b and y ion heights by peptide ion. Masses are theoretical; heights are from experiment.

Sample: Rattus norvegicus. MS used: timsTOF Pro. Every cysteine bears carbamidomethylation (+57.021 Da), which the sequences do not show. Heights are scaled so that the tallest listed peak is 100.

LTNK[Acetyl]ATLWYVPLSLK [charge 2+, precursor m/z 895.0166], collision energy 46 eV
BEGIN PEAKS
(347.2289 32) (y3)
(460.3130 56) (y4)
(499.2875 72) (b4)
(557.3657 85) (y5)
(570.3246 27) (b5)
(656.4341 100) (y6)
(671.3723 22) (b6)
(784.4564 38) (b7)
(819.4975 59) (y7)
(970.5356 28) (b8)
(1005.5768 50) (y8)
(1118.6609 31) (y9)
(1133.5990 36) (b9)
(1219.7085 46) (y10)
(1232.6674 14) (b10)
(1290.7456 5) (y11)
(1460.8512 34) (y12)
END PEAKS

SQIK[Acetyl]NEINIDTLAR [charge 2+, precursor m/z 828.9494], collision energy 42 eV
BEGIN PEAKS
(216.0979 74) (b2)
(246.1561 30) (y2)
(329.1819 81) (b3)
(359.2401 46) (y3)
(460.2878 94) (y4)
(499.2875 58) (b4)
(575.3148 58) (y5)
(613.3304 51) (b5)
(688.3988 52) (y6)
(742.3730 57) (b6)
(802.4418 61) (y7)
(855.4570 59) (b7)
(915.5258 91) (y8)
(969.5000 37) (b8)
(1044.5684 73) (y9)
(1082.5841 40) (b9)
(1158.6113 100) (y10)
(1197.6110 34) (b10)
(1328.7168 50) (y11)
END PEAKS

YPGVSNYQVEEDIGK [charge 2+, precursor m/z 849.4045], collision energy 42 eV
BEGIN PEAKS
(317.2183 91) (y3)
(318.1448 100) (b3)
(417.2133 53) (b4)
(432.2453 63) (y4)
(561.2878 70) (y5)
(690.3304 76) (y6)
(789.3989 85) (y7)
(917.4575 42) (y8)
(1008.4785 29) (b9)
(1080.5208 35) (y9)
(1194.5637 15) (y10)
END PEAKS

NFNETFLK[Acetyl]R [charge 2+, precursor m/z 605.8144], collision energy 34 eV
BEGIN PEAKS
(262.1186 23) (b2)
(345.2245 25) (y2)
(458.3085 27) (y3)
(505.2041 33) (b4)
(605.3770 45) (y4)
(606.2518 11) (b5)
(706.4246 100) (y5)
(753.3203 34) (b6)
(835.4672 29) (y6)
(949.5101 32) (y7)
END PEAKS

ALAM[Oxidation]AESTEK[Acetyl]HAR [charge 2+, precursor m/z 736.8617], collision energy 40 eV
BEGIN PEAKS
(256.1656 75) (b3)
(383.2150 34) (y3)
(403.2010 20) (b4)
(474.2381 33) (b5)
(553.3205 52) (y4)
(603.2807 20) (b6)
(682.3631 44) (y5)
(783.4108 100) (y6)
(870.4428 50) (y7)
(999.4854 34) (y8)
(1070.5225 93) (y9)
(1090.5085 27) (b10)
(1217.5579 57) (y10)
(1288.5950 18) (y11)
END PEAKS

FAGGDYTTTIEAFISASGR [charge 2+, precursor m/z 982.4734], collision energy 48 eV
BEGIN PEAKS
(219.1128 30) (b2)
(232.1404 9) (y2)
(319.1725 22) (y3)
(333.1557 30) (b4)
(390.2096 20) (y4)
(448.1827 61) (b5)
(477.2416 74) (y5)
(590.3256 72) (y6)
(611.2460 55) (b6)
(712.2937 30) (b7)
(737.3940 71) (y7)
(808.4312 78) (y8)
(813.3414 37) (b8)
(914.3890 51) (b9)
(937.4738 100) (y9)
(1027.4731 13) (b10)
(1050.5579 36) (y10)
(1151.6055 40) (y11)
(1156.5157 8) (b11)
(1227.5529 7) (b12)
(1252.6532 53) (y12)
(1353.7009 47) (y13)
(1374.6212 23) (b13)
(1487.7053 15) (b14)
(1516.7642 17) (y14)
(1645.7744 4) (b16)
(1688.8126 11) (y16)
END PEAKS

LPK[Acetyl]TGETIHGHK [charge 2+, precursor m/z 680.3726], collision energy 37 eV
BEGIN PEAKS
(341.1932 46) (y3)
(381.2496 32) (b3)
(478.2521 36) (y4)
(482.2973 24) (b4)
(591.3362 100) (y5)
(668.3614 30) (b6)
(692.3839 38) (y6)
(769.4091 30) (b7)
(821.4265 37) (y7)
(878.4479 15) (y8)
(979.4955 87) (y9)
(1019.5520 44) (b9)
(1076.5735 6) (b10)
(1149.6011 7) (y10)
(1213.6324 33) (b11)
(1246.6538 42) (y11)
END PEAKS

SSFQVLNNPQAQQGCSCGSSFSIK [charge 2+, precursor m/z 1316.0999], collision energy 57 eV
BEGIN PEAKS
(322.1397 25) (b3)
(494.2973 60) (y4)
(549.2667 74) (b5)
(581.3293 52) (y5)
(662.3508 100) (b6)
(776.3937 49) (b7)
(885.4135 42) (y8)
(890.4366 93) (b8)
(972.4455 65) (y9)
(987.4894 12) (b9)
(1115.5480 47) (b10)
(1186.5851 59) (b11)
(1189.4977 81) (y11)
END PEAKS

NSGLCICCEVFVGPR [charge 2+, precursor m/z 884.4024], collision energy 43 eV
BEGIN PEAKS
(259.1037 50) (b3)
(329.1932 72) (y3)
(372.1878 26) (b4)
(428.2616 78) (y4)
(532.2184 20) (b5)
(575.3300 89) (y5)
(645.3025 79) (b6)
(674.3984 100) (y6)
(803.4410 54) (y7)
(805.3331 20) (b7)
(963.4717 32) (y8)
(1123.5023 50) (y9)
(1236.5864 30) (y10)
(1396.6171 51) (y11)
(1439.6116 45) (b12)
END PEAKS

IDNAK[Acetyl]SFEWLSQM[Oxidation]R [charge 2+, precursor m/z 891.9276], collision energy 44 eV
BEGIN PEAKS
(229.1183 45) (b2)
(322.1544 56) (y2)
(343.1612 42) (b3)
(414.1983 40) (b4)
(450.2129 18) (y3)
(537.2449 100) (y4)
(584.3038 72) (b5)
(650.3290 95) (y5)
(671.3359 54) (b6)
(818.4043 34) (b7)
(836.4083 43) (y6)
(947.4469 42) (b8)
(965.4509 54) (y7)
(1112.5193 24) (y8)
(1133.5262 47) (b9)
(1199.5514 38) (y9)
(1246.6102 8) (b10)
(1369.6569 26) (y10)
(1440.6940 29) (y11)
END PEAKS

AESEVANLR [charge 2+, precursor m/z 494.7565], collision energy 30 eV
BEGIN PEAKS
(402.2459 61) (y3)
(417.1616 90) (b4)
(473.2831 94) (y4)
(572.3515 100) (y5)
(701.3940 95) (y6)
(788.4261 91) (y7)
(814.3941 24) (b8)
(917.4687 59) (y8)
END PEAKS

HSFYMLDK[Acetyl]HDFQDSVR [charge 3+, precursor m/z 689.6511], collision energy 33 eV
BEGIN PEAKS
(361.2194 63) (y3)
(476.2463 21) (y4)
(502.2332 71) (y8(2+))
(535.2300 40) (b4)
(587.2860 64) (y9(2+))
(601.2766 70) (b9(2+))
(604.3049 36) (y5)
(644.7994 59) (y10(2+))
(658.7900 68) (b10(2+))
(666.2704 48) (b5)
(701.3415 46) (y11(2+))
(732.3243 62) (b11(2+))
(751.3734 79) (y6)
(766.8618 38) (y12(2+))
(779.3545 40) (b6)
(796.3536 34) (b12(2+))
(848.3934 45) (y13(2+))
(853.8670 44) (b13(2+))
(866.4003 91) (y7)
(894.3815 13) (b7)
(921.9276 15) (y14(2+))
(965.4436 100) (y15(2+))
(1003.4592 7) (y8)
(1064.4869 28) (b8)
(1173.5647 30) (y9)
END PEAKS